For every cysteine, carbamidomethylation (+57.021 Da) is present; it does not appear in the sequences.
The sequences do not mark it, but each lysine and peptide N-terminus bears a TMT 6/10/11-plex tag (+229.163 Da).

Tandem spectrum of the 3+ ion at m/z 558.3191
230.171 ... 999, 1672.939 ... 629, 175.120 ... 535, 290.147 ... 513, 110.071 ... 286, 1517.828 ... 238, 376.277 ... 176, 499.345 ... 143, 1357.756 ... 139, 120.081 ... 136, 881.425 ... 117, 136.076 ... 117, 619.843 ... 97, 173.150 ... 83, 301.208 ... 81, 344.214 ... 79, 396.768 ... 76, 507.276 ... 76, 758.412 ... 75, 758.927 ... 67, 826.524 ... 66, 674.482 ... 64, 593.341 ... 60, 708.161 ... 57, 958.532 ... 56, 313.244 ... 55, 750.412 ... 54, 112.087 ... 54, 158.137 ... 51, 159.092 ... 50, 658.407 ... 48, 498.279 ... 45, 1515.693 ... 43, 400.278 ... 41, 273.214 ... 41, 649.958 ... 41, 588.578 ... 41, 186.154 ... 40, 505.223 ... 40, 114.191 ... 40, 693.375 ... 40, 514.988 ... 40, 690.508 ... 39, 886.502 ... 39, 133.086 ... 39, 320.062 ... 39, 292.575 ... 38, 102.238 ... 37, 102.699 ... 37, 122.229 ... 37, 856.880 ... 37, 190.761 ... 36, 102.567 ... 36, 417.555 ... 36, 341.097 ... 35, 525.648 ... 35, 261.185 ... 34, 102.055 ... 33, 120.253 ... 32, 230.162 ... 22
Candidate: NYTGTDKFLR
Match probability: 99%
PTMs: only the fixed ones | Monoisotopic mass: 1671.9350 Da | Error: +0.3 ppm | Explained intensity: 46% | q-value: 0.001 | Order not shown by the fragments: T3-D6
Peak annotations: R-17 immonium at 112.087, F immonium at 120.081, Y immonium at 136.076, y(1) at 175.120, cleaved tag at 230.171, b(1) at 344.214, y(4)^2 at 396.768, b(2) at 507.276, b(7)^2 at 619.843, b(8)^2 at 693.375, b(6) at 881.425, parent at 1672.939

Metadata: Species sampled: Homo sapiens. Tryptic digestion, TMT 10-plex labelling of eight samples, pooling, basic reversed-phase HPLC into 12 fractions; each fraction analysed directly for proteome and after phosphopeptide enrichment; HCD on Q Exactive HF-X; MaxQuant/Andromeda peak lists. Recorded for this sample: strain: iPSC line with NKX2-1 GFP and SFTPC tdTomato reporters; material: iPSC-derived alveolar epithelial type 2 cells; genotype: doxycycline-inducible KRAS G12D in AAVS1; extract: whole proteome; tmt mix: doxycycline vs vehicle. Digestion of the proteins employed trypsin. The instrument in this experiment was Q Exactive HF-X. Charge deconvolution was applied to those fragments whose charge was readable.